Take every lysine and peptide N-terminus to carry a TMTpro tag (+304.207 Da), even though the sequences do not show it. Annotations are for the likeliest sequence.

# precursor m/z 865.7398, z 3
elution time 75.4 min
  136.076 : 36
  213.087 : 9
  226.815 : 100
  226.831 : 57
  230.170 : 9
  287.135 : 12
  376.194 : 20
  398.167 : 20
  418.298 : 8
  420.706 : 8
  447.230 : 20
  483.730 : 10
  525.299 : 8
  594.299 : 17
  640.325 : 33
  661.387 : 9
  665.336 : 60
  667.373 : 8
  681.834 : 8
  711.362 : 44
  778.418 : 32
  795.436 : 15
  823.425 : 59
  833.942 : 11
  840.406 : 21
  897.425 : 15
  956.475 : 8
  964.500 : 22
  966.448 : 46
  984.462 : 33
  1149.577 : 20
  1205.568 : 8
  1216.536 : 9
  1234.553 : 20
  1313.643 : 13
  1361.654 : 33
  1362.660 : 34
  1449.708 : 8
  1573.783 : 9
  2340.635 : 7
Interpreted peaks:
  376.194 y3 +SNR
  447.230 y4 +A
  594.299 y5 +F
  665.336 y6 +A
  778.418 y7 +I
  964.500 y8 +W
  1149.577 y10 +GQ
  1361.654 y12 +PD
  525.299 b2 +GY
  640.325 b3 +D
  711.362 b4 +A
  840.406 b5 +E
  897.425 b6 +G
  984.462 b7 +S
  1234.553 b9 +YS
  966.448 b7-H2O
  1216.536 b9-H2O
  213.087 internal PD
  398.167 internal PDGQ
  136.076 Y immonium
  1362.660 y12 M+1
Proposed sequence: GYDAEGSYSPDGQWIAFASNR, very high
PTMs: only the fixed ones
Formula: C109[13C]7H164N28[15N]2O38
Mass error: -0.9 ppm
Explained intensity: 60%
Species: Bdellovibrio bacteriovorus
Measured neutral mass: 2594.198 Da
Stretches of unproven order: G1-Y2, Y8-S9, P10-D11, G12-Q13, S19-R21

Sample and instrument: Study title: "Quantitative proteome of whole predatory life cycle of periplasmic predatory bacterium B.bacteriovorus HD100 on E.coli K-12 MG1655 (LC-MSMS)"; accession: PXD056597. Sampled organism(s): Bdellovibrio bacteriovorus HD100. The sample: strain: HD100 and K-12 MG1655; material: cell pellet; genotype: wild type; medium: Ca/HEPES buffer. Enzymatic digestion was performed using trypsin. The instrument in this experiment was Orbitrap Fusion Lumos.